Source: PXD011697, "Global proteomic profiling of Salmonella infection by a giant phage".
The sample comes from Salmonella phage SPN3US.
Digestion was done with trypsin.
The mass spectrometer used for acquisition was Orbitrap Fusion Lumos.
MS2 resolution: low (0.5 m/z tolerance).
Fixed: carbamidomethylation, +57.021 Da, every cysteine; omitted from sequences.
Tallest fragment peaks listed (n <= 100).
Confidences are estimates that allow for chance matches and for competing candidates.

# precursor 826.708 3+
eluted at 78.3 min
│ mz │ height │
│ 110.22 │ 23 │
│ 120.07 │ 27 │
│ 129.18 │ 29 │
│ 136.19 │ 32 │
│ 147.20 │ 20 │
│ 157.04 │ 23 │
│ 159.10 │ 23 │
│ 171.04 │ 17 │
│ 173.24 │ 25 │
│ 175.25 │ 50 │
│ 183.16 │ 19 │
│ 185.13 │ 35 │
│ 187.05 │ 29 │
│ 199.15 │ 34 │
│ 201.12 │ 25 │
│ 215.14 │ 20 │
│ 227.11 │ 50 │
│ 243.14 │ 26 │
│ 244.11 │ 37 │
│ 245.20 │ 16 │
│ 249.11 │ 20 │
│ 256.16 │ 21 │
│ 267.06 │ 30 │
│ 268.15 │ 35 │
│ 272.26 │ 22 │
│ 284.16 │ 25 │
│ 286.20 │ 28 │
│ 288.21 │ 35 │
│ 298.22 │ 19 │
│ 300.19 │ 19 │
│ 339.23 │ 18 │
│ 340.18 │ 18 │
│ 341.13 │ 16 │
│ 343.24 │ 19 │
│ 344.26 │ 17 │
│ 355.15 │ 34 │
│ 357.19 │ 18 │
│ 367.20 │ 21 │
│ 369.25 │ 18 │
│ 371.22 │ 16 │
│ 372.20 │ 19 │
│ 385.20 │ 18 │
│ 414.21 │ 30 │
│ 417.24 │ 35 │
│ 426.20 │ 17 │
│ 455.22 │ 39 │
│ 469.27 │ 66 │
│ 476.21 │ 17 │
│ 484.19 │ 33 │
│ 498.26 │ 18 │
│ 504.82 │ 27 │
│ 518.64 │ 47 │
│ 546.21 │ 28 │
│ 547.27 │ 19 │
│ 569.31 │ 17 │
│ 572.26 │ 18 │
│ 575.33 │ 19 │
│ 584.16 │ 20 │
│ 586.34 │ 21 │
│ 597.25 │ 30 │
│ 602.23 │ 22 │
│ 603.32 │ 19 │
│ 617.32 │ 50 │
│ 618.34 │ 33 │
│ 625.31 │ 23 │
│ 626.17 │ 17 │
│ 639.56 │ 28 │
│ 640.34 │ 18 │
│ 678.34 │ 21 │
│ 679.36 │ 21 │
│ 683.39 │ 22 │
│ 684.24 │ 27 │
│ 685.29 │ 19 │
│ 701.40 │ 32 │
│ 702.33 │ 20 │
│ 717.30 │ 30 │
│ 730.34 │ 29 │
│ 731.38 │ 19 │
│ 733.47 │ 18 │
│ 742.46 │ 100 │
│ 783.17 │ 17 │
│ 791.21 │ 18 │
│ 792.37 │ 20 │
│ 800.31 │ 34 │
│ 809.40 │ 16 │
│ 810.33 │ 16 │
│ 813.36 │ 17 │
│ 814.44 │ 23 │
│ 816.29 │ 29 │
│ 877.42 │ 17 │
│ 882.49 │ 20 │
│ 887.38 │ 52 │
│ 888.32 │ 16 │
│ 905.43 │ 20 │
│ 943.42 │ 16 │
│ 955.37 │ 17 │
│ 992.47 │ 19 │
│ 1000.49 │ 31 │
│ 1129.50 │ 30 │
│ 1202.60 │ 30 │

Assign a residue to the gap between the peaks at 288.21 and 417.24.
Gap 129.03: glutamate (E), residue mass 129.04.

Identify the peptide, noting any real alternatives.
EHFTSVVGADQDDAEM(+15.99)LAEELR, 99%

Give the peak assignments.
- imm H, 110.22
- imm F, 120.07
- y(1), 175.25
- b(2)-H2O, 249.11
- b(2), 267.06
- y(2), 288.21
- b(3), 414.21
- y(3), 417.24
- y(4), 546.21
- b(11)++, 586.34
- b(5), 602.23
- y(5), 617.32
- b(13)++ or b(6), 701.40
- y(6), 730.34
- b(7), 800.31
- y(7), 877.42